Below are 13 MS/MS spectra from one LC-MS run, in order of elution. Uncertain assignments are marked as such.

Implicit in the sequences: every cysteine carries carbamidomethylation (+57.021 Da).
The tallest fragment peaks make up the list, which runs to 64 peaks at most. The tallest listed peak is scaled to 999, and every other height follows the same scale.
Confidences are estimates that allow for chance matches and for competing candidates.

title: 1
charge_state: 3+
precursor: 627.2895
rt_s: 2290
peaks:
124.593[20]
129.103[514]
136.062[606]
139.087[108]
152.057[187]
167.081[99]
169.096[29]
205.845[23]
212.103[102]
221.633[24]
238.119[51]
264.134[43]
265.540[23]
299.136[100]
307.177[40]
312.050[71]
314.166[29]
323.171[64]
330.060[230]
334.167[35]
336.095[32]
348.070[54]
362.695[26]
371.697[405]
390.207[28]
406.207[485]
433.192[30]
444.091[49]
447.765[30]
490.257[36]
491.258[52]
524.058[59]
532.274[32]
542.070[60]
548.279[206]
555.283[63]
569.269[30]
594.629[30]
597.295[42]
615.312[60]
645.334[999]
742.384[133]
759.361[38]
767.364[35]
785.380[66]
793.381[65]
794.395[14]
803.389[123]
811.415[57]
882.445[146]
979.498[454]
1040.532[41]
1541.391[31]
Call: STKPNSSTPAS[Phospho]PPGTASGR (fairly high, 90%)
Fragment assignments:
169.096,PA internal
212.103,PN internal
299.136,PNS internal
314.166,y7-18^2+
323.171,y7^2+
336.095,PAS[Phospho] internal
362.695,y8-18^2+
371.697,y8^2+
390.207,y4
406.207,y9-98^2+
490.257,y11-98^2+
491.258,y5
548.279,y6
594.629,precursor-98^3+
597.295,b6-18
615.312,b6
645.334,y7
742.384,y8
785.380,b8-18
803.389,b8
811.415,y9-98
882.445,b9-18
979.498,y11-98

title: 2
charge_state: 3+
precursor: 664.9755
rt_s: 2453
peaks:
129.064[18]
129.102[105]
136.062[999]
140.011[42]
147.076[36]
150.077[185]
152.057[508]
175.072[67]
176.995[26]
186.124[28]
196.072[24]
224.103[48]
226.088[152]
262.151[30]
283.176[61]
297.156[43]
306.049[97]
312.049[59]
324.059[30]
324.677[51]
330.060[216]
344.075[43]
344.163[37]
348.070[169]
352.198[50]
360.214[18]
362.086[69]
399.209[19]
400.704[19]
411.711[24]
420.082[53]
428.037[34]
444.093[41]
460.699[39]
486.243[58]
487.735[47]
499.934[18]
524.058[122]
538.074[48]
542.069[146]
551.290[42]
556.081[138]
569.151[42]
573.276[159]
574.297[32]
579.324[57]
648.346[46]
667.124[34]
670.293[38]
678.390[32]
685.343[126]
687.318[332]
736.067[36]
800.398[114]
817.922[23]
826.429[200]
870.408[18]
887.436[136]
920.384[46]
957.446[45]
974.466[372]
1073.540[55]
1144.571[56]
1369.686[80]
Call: SSS[Phospho]PGKPQAVSSLNSSHSR (fairly high, 95%)
Fragment assignments:
147.076,a2
175.072,b2
262.151,y2
283.176,PGK internal
297.156,PQA internal
324.059,b3-18
344.163,y6^2+
399.209,y3
400.704,y7^2+
411.711,b9-98^2+
460.699,b9^2+
486.243,y4
487.735,y9^2+
551.290,y16^3+
573.276,y5
579.324,PGKPQA internal
670.293,y6-17
685.343,y13^2+
687.318,y6
800.398,y7
817.922,y16-17^2+
826.429,y16^2+
870.408,y8-17
887.436,y8
920.384,b9
957.446,y9-17
974.466,y9
1073.540,y10
1144.571,y11
1369.686,y13

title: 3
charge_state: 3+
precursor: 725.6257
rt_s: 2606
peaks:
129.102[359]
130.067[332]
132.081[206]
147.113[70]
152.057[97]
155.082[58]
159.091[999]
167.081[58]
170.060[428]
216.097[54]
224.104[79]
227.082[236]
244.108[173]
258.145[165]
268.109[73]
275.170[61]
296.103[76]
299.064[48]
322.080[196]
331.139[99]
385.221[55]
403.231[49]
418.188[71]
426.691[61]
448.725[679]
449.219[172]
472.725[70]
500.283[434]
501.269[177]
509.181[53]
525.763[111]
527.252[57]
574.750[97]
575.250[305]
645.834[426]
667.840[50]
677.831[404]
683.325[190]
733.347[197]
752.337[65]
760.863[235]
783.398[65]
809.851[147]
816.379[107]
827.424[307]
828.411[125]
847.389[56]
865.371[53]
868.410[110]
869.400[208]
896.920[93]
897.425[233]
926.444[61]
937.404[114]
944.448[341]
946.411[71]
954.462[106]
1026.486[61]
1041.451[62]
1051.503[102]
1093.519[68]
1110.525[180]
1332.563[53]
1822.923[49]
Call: WGSQGNRT[Phospho]PS[Phospho]PNSNEQQK (high, 98%)
Fragment assignments:
129.102,y1-18
147.113,y1
159.091,W immonium
244.108,b2
258.145,y2-17
275.170,y2
331.139,b3
385.221,y3-18
403.231,y3
472.725,y8^2+
733.347,y6
809.851,y14-98^2+
847.389,y7
869.400,b8-98
944.448,y8
1110.525,y10-98

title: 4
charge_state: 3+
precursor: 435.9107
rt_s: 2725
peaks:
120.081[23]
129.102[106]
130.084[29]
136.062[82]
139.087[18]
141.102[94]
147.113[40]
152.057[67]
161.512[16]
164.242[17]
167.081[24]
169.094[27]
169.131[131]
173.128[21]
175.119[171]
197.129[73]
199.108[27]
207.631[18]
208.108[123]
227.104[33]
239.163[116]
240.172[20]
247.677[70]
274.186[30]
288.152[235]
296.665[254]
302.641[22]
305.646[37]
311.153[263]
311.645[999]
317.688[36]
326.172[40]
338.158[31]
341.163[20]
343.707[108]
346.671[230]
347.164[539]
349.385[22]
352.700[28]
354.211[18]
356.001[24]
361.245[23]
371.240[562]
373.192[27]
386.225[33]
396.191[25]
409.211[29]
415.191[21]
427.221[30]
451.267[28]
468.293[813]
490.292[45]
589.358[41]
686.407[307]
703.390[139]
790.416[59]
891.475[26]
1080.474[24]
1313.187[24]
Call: KKS[Phospho]PVPVETLK (fairly high, 90%)
Fragment assignments:
129.102,b2^2+
130.084,y1-17
147.113,y1
240.172,b2-17
343.707,y6^2+
361.245,y3
490.292,y4
589.358,y5
686.407,y6

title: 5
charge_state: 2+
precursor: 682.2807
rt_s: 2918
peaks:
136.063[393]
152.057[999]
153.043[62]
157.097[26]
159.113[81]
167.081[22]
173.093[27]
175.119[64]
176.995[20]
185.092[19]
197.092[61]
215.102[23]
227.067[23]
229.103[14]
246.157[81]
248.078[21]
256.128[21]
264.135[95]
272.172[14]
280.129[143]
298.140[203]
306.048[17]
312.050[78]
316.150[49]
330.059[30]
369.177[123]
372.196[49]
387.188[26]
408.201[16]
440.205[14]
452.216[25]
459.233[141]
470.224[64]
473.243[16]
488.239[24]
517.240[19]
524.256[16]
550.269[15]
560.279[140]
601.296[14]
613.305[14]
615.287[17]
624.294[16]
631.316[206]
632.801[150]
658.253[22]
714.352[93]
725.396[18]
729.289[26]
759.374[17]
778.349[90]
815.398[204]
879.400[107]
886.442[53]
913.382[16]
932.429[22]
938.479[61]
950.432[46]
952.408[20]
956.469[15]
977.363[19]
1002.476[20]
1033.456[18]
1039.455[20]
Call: [Acetyl]-ATTATM[Oxidation]ATSGS[Phospho]AR (fairly high, 90%); [Acetyl]-ATTATM[Oxidation]ATS[Phospho]GSAR (very low, 10%)
Localization is not certain.
Fragment assignments under the best match:
175.119,y1
197.092,b2-18
215.102,b2
246.157,y2
298.140,b3-18
316.150,b3
369.177,b4-18
372.196,y4-98
387.188,b4
440.205,y9-98^2+
459.233,y5-98
470.224,b5-18
488.239,b5
560.279,y6-98
631.316,y7-98
658.253,y6
729.289,y7
778.349,y8-98
879.400,y9-98
913.382,y9-64
950.432,y10-98
977.363,y9

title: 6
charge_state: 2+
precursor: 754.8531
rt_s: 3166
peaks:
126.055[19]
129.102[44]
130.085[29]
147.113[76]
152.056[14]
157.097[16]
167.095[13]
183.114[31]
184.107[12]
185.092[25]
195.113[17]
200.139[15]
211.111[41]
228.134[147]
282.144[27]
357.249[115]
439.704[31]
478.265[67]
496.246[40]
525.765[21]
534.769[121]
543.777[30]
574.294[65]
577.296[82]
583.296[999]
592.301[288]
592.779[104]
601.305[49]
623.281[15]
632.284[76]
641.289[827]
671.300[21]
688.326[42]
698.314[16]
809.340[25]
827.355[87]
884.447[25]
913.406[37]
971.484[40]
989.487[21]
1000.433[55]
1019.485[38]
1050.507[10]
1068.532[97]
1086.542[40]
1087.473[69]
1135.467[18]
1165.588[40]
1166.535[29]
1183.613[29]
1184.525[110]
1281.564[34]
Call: INPPSSGGTSSS[Phospho]PIK (medium, 65%); INPPSSGGTS[Phospho]SSPIK (very low, 15%); INPPSSGGTSS[Phospho]SPIK (very low, 15%)
Localization is not certain.
Fragment assignments under the best match:
129.102,y1-18
130.085,y1-17
147.113,y1
157.097,PS-28 internal
185.092,PS internal
195.113,PP internal
200.139,a2
211.111,b2-17
228.134,b2
282.144,PPS internal
357.249,y3
543.777,y12-98^2+
592.301,y13-98^2+
632.284,y13-18^2+
641.289,y13^2+
698.314,y6
913.406,y9
989.487,y11-98
1000.433,y10
1086.542,y12-98
1087.473,y11
1183.613,y13-98
1184.525,y12
1281.564,y13

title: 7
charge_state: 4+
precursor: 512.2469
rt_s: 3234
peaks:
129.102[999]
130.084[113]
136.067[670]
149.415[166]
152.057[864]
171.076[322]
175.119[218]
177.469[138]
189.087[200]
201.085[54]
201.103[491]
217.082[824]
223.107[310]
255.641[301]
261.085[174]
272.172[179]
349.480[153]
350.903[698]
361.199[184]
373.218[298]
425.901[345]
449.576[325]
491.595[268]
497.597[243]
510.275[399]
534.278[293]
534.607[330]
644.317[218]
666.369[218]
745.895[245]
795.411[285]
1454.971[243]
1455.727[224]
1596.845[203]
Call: TDLQGSAS[Phospho]PSKVEGVHTPR (low, 60%); TDLQGS[Phospho]ASPSKVEGVHTPR (very low, 15%); TDLQGSASPS[Phospho]KVEGVHTPR (very low, 15%)
Localization is not certain.
Fragment assignments under the best match:
175.119,y1
189.087,a2
217.082,b2
255.641,y4^2+
272.172,y2
373.218,y3
510.275,y4
666.369,y6
745.895,y15-98^2+
795.411,y7

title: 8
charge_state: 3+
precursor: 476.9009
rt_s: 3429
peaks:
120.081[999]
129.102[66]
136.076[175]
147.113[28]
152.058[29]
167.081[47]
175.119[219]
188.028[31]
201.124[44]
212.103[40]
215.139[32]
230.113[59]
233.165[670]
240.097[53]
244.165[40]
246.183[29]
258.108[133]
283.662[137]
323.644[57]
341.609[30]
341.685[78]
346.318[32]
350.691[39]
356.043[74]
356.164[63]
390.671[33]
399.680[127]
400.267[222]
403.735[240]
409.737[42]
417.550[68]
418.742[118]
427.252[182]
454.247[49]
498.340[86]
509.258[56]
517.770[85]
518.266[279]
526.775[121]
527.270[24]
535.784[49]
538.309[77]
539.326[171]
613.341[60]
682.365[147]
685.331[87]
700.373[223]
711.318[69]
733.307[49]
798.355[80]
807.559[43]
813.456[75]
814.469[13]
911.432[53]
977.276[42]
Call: FIQELSGSS[Phospho]PKR (medium, 75%); FIQELSGS[Phospho]SPKR (very low, 20%)
Localization is not certain.
Fragment assignments under the best match:
120.081,F immonium
175.119,y1
201.124,LS internal
230.113,QE-28 internal
233.165,a2
240.097,QE-18 internal
258.108,QE internal
350.691,y7-98^2+
356.164,y6^2+
390.671,y7-18^2+
399.680,y7^2+
400.267,y3
518.266,b4
535.784,y10-98^2+
613.341,b5-18
700.373,b6-18
711.318,y6
798.355,y7
813.456,y8-98
911.432,y8

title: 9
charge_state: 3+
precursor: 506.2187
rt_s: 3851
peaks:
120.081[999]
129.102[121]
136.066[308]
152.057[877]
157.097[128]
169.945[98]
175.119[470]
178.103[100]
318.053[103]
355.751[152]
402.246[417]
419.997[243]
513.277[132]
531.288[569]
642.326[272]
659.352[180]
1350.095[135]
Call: S[Phospho]PSGSAFGSQENLR (medium, 65%); SPS[Phospho]GSAFGSQENLR (very low, 10%); SPSGS[Phospho]AFGSQENLR (very low, 10%)
Localization is not certain.
Fragment assignments under the best match:
120.081,F immonium
175.119,y1
402.246,y3
513.277,y4-18
531.288,y4
642.326,y5-17
659.352,y5

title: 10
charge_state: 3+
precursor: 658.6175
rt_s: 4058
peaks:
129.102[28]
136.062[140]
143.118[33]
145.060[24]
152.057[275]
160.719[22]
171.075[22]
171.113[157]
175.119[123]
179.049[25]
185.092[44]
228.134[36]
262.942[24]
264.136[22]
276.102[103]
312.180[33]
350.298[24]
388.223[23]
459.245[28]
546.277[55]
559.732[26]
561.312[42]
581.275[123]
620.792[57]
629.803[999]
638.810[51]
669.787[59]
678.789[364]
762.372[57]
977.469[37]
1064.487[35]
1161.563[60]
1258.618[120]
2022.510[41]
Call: LGGSTSDPPSSQS[Phospho]FSFHR (medium, 80%); LGGSTSDPPSS[Phospho]QSFSFHR (very low, 10%); LGGSTSDPPS[Phospho]SQSFSFHR (very low, 5%)
Localization is not certain.
Fragment assignments under the best match:
143.118,a2
145.060,GS internal
171.113,b2
175.119,y1
185.092,PS internal
228.134,b3
312.180,y2
459.245,y3
546.277,y4
581.275,y10-98^2+
629.803,y11-98^2+
669.787,y11-18^2+
678.789,y11^2+
762.372,y6-98
1064.487,y9-98

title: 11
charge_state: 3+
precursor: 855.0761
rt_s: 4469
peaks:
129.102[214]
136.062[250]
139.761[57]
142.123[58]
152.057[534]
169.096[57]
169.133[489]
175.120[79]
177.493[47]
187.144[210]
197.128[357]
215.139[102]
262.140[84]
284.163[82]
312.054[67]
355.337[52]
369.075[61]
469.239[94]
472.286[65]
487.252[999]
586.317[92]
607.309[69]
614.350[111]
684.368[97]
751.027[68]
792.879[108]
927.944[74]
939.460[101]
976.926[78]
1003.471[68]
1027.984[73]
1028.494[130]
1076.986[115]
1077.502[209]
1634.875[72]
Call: LTPVSLSNS[Phospho]PIKGADCQEVPQDK (medium, 70%); LTPVSLS[Phospho]NSPIKGADCQEVPQDK (very low, 20%)
Localization is not certain.
Fragment assignments under the best match:
129.102,y1-18
187.144,a2
197.128,b2-18
215.139,b2
262.140,y2
284.163,PVS internal
469.239,y4-18
487.252,y4
586.317,y5
792.879,y14^2+
927.944,y17-98^2+
976.926,y17^2+
1027.984,y19-98^2+
1028.494,y19-98^2+ 13C
1076.986,y19^2+

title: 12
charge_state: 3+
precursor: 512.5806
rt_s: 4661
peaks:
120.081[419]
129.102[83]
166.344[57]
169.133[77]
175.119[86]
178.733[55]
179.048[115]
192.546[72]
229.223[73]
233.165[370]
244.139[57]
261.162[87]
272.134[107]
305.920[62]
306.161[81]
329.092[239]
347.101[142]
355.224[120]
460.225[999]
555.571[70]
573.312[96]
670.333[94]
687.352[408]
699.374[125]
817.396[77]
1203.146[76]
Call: FIEGCLENLGNNR (fairly high, 90%)
Fragment assignments:
120.081,F immonium
175.119,y1
233.165,a2
261.162,b2
272.134,y2-17
329.092,EGC-18 internal
347.101,EGC internal
460.225,y4
573.312,y5
670.333,y6-17
687.352,y6

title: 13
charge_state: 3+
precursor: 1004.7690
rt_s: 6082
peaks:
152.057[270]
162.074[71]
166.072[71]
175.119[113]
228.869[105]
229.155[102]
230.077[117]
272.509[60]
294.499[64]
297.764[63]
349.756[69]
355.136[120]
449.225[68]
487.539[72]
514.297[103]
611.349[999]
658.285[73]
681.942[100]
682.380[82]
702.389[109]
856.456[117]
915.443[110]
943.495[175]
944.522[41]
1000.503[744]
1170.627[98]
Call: DNFGSSSFSSAPYVS[Phospho]NDGLGSSSAPPLER (very low, 15%); DNFGSSSFSS[Phospho]APYVSNDGLGSSSAPPLER (very low, 15%); DNFGS[Phospho]SSFSSAPYVSNDGLGSSSAPPLER (very low, 15%); DNFGSS[Phospho]SFSSAPYVSNDGLGSSSAPPLER (very low, 10%)
Localization is not certain.
Fragment assignments under the best match:
175.119,y1
230.077,b2
514.297,y4
611.349,y5
856.456,y8
1000.503,y10

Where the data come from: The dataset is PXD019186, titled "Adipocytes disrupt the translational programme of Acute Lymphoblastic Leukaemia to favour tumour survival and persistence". Derived from Homo sapiens. The study asks how bone marrow adipocytes change the signalling of acute lymphoblastic leukaemia cells. Nalm-6 cells were co-cultured with 3T3-L1 adipocytes or pre-adipocytes for 24 or 72 h, then profiled by label-free phosphoproteomics. There were two biological replicates per condition, each injected twice. Nalm-6 cells isolated from co-culture, lysed in urea buffer, reduced, alkylated and trypsin digested; desalted on Oasis HLB, phosphopeptides enriched with TiO2; nanoLC (EASY-Spray C18) Q Exactive Plus, data-dependent top-15 HCD. Conditions of this sample: strain: Nalm-6; material: leukaemia cells isolated from co-culture; health: acute lymphoblastic leukaemia; medium: RPMI 1640 with 10% FBS; extract: phosphopeptides (TiO2 enrichment). Protein digestion was performed with trypsin.